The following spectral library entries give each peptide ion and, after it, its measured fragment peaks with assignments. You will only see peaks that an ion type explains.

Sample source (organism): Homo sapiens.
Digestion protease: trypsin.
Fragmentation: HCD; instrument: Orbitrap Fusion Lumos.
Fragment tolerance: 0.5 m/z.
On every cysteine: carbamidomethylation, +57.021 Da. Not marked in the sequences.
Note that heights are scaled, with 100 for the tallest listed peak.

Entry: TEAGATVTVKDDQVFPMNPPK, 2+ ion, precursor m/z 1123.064
231.13 6 b2
244.23 22 y2
302.19 6 b3
323.27 6 y3-H2O
341.28 100 y3
359.26 5 b4
412.21 8 b5-H2O
430.24 7 b5
438.27 10 y4-NH3
455.33 12 y4
513.29 10 b6-H2O
531.35 5 b6
586.37 7 y5
612.33 8 b7-H2O
666.41 9 y6-NH3
683.41 34 y6
684.38 15 y6 iso1
713.39 7 b8-H2O
830.51 14 y7 or b9
1057.60 5 y9
1172.66 5 y10
1173.63 5 y10 iso1
1188.70 6 b12
1287.65 9 y11
1288.70 10 a13
1316.72 4 b13
1415.78 21 y12 or b14
1514.81 7 y13
1515.82 7 y13 iso1
1562.83 8 b15
1615.86 11 y14
1904.92 7 b18
Conf.: near certain